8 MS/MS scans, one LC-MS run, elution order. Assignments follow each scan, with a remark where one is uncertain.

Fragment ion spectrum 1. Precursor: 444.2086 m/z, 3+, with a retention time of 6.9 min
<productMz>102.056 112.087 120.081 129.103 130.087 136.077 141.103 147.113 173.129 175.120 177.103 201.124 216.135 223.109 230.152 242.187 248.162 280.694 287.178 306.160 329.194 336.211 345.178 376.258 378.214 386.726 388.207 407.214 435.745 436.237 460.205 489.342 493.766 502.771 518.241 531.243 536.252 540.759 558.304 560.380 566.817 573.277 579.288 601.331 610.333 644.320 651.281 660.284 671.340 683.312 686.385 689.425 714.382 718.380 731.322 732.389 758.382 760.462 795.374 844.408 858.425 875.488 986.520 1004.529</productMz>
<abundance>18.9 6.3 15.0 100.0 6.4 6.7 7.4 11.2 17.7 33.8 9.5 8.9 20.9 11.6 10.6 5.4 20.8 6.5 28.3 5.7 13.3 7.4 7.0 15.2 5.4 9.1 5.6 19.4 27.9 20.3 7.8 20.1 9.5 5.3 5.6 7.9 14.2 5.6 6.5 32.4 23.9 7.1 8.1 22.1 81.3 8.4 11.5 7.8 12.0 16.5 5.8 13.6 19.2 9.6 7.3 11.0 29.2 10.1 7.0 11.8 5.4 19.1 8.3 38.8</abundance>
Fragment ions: 175.120 is y1 +R, 306.160 is y2 +M, 407.214 is y3 +T, 536.252 is y4 +E, 651.281 is y5 +D, 540.759 is y9++, 579.288 is b5, 795.374 is b7 +TD, 518.241 is y4-H2O, 223.109 is a2, 102.056 is imm(E), 112.087 is imm(R-NH3), 136.077 is imm(Y)
Assignment: SYRATTDETMR, probability 0.90
Formula: C53H87N17O21S; Cleavages seen: 7 of 10; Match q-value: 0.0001; Source protein: Lactate utilization protein B (DEACI_1100, A0A8S0XVQ3); Location: 35-45
Another precursor seems to contribute: ISKEDAEALKTK, charge 3, m/z 444.92; its peaks: 147.113 is y1, 201.124 is b2, 248.162 is y2, 376.258 is y3, 489.342 is y4, 560.380 is y5, 689.425 is y6, 760.462 is y7, 844.408 is b8, 875.488 is y8, 1004.529 is y9

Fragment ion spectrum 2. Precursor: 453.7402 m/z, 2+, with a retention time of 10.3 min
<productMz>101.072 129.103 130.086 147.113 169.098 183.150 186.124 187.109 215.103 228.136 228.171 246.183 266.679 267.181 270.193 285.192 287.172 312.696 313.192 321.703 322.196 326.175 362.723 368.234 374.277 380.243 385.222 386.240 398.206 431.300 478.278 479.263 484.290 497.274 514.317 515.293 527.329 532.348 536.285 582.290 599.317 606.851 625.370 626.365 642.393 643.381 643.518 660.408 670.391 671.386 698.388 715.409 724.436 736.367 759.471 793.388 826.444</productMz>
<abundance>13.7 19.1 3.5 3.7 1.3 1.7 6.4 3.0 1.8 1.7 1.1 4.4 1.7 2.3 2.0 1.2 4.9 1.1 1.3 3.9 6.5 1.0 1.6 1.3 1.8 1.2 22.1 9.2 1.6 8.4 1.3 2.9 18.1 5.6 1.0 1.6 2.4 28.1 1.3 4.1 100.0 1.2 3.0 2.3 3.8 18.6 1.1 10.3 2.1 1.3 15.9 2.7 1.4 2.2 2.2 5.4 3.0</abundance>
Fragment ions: 147.113 is y1 +K, 479.263 is y4 +QGF, 536.285 is y5 +G, 736.367 is y7 +AE, 793.388 is y8 +G, 129.103 is y1-H2O, 130.086 is y1-NH3, 101.072 is imm(Q)
Assignment: LGAEGQGFK, probability 0.90
Formula: C40H63N11O13; Cleavages seen: 5 of 8; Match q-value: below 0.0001; Source protein: Acyl-CoA dehydrogenase (DEACI_1116, A0A8S0VW80); Location: 246-254
Another precursor seems to contribute: RIDVDVQTGKVK, charge 3, m/z 453.27; its peaks: 246.183 is y2, 270.193 is b2, 374.277 is y3, 385.222 is b3, 431.300 is y4, 484.290 is b4, 532.348 is y5, 599.317 is b5, 660.408 is y6, 698.388 is b6, 759.471 is y7, 826.444 is b7

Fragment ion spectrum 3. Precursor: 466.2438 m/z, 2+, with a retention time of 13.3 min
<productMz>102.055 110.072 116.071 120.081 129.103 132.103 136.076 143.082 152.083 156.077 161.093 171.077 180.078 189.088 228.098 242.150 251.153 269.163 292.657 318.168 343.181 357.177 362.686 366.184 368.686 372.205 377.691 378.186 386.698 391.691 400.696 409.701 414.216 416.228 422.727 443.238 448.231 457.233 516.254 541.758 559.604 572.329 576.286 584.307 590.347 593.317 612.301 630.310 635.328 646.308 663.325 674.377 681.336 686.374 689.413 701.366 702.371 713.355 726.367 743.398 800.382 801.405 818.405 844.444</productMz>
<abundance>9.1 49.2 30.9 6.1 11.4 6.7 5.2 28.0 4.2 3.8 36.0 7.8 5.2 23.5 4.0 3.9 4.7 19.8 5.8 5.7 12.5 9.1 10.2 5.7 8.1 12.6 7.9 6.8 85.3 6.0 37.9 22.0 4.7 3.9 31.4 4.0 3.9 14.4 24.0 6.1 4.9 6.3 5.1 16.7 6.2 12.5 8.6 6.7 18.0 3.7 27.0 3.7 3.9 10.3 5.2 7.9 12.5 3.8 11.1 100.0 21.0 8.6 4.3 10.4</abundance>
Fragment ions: 132.103 is y1 +L, 269.163 is y2 +H, 416.228 is y3 +F, 572.329 is y4 +R, 686.374 is y5 +N, 743.398 is y6 +G, 372.205 is y6++, 844.444 is y7 +T, 422.727 is y7++, 189.088 is b2 +ST, 516.254 is b5 +GNR, 663.325 is b6 +F, 800.382 is b7 +H, 400.696 is b7++, 251.153 is y2-H2O, 726.367 is y6-NH3, 414.216 is y7-NH3++, 171.077 is b2-H2O, 228.098 is b3-H2O, 391.691 is b7-H2O++, 161.093 is a2, 635.328 is a6, 457.233 is prec-H2O++, 110.072 is imm(H), 120.081 is imm(F)
Assignment: STGNRFHL, probability 0.99
Formula: C40H62N14O12; Cleavages seen: 7 of 7; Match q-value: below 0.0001; Source protein: Cytochrome b subunit of formate dehydrogenase (DEACI_2864, A0A8S0WZV6); Location: 230-237

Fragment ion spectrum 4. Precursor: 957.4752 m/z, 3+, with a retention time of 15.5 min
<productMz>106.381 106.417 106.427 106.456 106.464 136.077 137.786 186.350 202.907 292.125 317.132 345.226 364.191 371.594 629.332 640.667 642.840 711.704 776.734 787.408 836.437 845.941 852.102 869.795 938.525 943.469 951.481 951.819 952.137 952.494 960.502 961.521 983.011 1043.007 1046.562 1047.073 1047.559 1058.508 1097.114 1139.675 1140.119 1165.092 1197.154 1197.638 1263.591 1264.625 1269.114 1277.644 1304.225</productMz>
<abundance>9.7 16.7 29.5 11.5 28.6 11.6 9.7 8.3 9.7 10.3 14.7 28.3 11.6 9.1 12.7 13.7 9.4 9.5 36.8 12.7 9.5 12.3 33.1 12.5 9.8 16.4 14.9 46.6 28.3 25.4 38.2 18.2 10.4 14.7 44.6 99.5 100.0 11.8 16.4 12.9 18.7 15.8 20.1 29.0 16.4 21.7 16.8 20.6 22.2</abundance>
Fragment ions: 345.226 is y3 +VAR, 787.408 is y9, 960.502 is y19++, 1277.644 is y25++, 852.102 is y25+++, 317.132 is b3 +GMQ, 1263.591 is b25++, 1269.114 is y25-NH3++, 951.481 is prec-H2O+++, 951.819 is prec-H2O+++ 13C
Assignment: GMQPEPVPDLGAHREPTRDAGAAGDVAR, probability 0.60; or another sequence or form, probability 0.40

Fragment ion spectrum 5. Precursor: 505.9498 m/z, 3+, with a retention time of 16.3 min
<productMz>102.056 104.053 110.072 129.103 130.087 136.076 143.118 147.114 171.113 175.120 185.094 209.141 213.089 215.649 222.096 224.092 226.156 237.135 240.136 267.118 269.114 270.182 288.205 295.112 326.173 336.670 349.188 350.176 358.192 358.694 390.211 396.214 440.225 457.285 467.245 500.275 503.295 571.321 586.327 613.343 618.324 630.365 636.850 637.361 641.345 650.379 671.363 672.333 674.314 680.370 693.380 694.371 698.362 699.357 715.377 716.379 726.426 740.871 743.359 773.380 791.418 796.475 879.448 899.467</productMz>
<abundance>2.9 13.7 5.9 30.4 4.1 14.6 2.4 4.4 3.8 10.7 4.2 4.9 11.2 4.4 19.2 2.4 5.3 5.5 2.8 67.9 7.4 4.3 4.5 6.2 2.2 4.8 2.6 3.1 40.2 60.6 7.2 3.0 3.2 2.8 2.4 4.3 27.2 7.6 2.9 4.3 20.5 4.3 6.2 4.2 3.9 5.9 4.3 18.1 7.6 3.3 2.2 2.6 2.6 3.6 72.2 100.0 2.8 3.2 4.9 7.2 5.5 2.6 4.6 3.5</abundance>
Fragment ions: 175.120 is y1 +R, 215.649 is y3++ +VR, 630.365 is y5 +AE, 457.285 is y8++ +AVL, 586.327 is y10++ +EE, 636.850 is y11++ +T, 674.314 is b6, 773.380 is b7 +V, 671.363 is b12++, 613.343 is y5-NH3, 726.426 is y6-NH3, 500.275 is prec-NH3+++, 102.056 is imm(E)
Assignment: SRTEEAVLAEVRR, probability 0.90
Formula: C62H110N22O22; Cleavages seen: 8 of 12; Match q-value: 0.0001; Source protein: Ribosomal protein uS12 methylthiotransferase RimO (rimO, A0A8S0X6G2); Location: 174-186
Another precursor seems to contribute: MYPDLSQR, charge 2, m/z 505.24; its peaks: 295.112 is b2, 390.211 is y3, 503.295 is y4, 618.324 is y5, 715.377 is y6

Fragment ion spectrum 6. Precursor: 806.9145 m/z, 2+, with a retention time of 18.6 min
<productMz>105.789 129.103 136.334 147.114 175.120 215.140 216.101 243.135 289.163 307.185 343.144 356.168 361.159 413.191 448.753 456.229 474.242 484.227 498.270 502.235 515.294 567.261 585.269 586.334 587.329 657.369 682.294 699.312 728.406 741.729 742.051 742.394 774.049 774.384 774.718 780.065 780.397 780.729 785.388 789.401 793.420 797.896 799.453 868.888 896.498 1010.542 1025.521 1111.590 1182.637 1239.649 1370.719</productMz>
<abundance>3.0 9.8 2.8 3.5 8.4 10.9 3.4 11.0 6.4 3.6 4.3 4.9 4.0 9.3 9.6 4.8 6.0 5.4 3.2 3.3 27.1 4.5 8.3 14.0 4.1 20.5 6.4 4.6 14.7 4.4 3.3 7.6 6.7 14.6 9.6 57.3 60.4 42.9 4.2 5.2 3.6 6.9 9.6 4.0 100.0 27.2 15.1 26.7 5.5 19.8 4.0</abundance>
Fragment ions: 175.120 is y1 +R, 515.294 is y5, 586.334 is y6 +A, 657.369 is y7 +A, 728.406 is y8 +A, 799.453 is y9 +A, 896.498 is y10 +P, 448.753 is y10++, 1010.542 is y11 +N, 1111.590 is y12 +T, 1182.637 is y13 +A, 1239.649 is y14 +G, 742.394 is y16++ +LM, 243.135 is b2 +EL, 502.235 is b5 +MGA, 498.270 is y5-NH3, 356.168 is b3-H2O, 413.191 is b4-H2O, 484.227 is b5-H2O, 585.269 is b6-H2O, 699.312 is b7-H2O, 215.140 is a2, 474.242 is a5, 216.101 is int TN
Assignment: ELMGATNPAAAAPGSVR, probability 0.99
Formula: C67H113N21O23S; Cleavages seen: 13 of 16; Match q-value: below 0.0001; Source protein: Nucleoside diphosphate kinase (ndk, A0A8S0X3A2); Location: 86-102

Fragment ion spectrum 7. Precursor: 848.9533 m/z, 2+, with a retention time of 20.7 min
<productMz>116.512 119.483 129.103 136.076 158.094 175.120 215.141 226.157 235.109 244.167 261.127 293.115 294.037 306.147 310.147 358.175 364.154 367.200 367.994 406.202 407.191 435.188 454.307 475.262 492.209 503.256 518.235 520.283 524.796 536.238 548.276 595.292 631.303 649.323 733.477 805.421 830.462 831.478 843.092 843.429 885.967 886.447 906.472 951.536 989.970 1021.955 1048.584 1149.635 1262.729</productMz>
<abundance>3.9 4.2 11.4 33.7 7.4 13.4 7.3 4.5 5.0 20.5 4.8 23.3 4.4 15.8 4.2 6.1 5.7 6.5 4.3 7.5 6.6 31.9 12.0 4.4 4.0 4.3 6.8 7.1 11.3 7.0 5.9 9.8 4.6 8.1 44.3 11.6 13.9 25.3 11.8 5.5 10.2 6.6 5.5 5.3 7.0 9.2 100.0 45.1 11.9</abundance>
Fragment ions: 244.167 is y2 +PK, 454.307 is y4 +PI, 951.536 is y9, 1048.584 is y10 +P, 524.796 is y10++, 1149.635 is y11 +T, 1262.729 is y12 +I, 306.147 is b3 +AAY, 435.188 is b4 +E, 548.276 is b5 +I, 649.323 is b6 +T, 129.103 is y1-H2O, 226.157 is y2-H2O, 520.283 is a5, 215.141 is int IT, 235.109 is int AY, 293.115 is int YE, 364.154 is int AYE, 406.202 is int YEI, 136.076 is imm(Y)
Assignment: AAYEITPTGPNQPIPK, probability 0.90
Formula: C77H121N19O24; Cleavages seen: 7 of 15; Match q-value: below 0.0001; Source protein: CO-methylating acetyl-CoA synthase (DEACI_1304, A0A8S0WGF2); Location: 535-550

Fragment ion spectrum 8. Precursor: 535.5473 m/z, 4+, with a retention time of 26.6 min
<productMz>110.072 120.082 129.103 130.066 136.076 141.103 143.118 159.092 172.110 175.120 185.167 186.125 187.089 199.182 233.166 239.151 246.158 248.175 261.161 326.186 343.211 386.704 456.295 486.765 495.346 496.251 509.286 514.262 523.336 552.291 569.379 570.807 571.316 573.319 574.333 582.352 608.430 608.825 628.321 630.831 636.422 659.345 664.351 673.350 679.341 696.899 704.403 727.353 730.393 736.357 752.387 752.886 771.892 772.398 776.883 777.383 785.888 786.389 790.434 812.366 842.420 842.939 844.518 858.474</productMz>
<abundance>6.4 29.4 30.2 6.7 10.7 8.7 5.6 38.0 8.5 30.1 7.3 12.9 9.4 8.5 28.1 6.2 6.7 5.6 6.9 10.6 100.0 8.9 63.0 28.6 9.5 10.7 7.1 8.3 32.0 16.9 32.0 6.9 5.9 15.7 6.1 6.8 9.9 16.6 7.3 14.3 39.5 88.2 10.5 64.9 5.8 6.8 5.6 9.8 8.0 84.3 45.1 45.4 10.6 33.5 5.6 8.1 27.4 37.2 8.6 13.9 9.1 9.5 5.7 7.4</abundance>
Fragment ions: 175.120 is y1 +R, 246.158 is y2 +A, 343.211 is y3 +P, 172.110 is y3++, 456.295 is y4 +I, 569.379 is y5 +I, 186.125 is b2 +GK, 514.262 is b9++, 570.807 is b10++ +I, 628.321 is b11++ +D, 736.357 is b13++ +TD, 785.888 is b14++ +V, 326.186 is y3-NH3, 239.151 is b3-H2O, 727.353 is b13-H2O++, 776.883 is b14-H2O++, 777.383 is b14-NH3++, 110.072 is imm(H), 120.082 is imm(F), 159.092 is imm(W), 786.389 is b14++ 13C
Assignment: GKAWKFGHDIDTDVIIPAR, probability 0.90
Formula: C98H151N27O27; Cleavages seen: 10 of 18; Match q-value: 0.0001; Source protein: 3-isopropylmalate dehydratase small subunit (leuD, A0A8S0W3G7); Location: 2-20

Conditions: Organism: Acididesulfobacillus acetoxydans. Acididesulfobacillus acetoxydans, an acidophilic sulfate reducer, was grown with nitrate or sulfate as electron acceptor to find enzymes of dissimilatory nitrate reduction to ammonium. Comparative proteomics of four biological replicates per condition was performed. Conditions of this sample: strain: DSM 29876; material: cells; medium: anoxic basal medium with glycerol and yeast extract; time: mid-exponential phase; treatment: sulfate as electron acceptor (20 mM sulfate). Proteins were digested with trypsin. Fragment spectra were generated by HCD and measured on Orbitrap Exploris 480.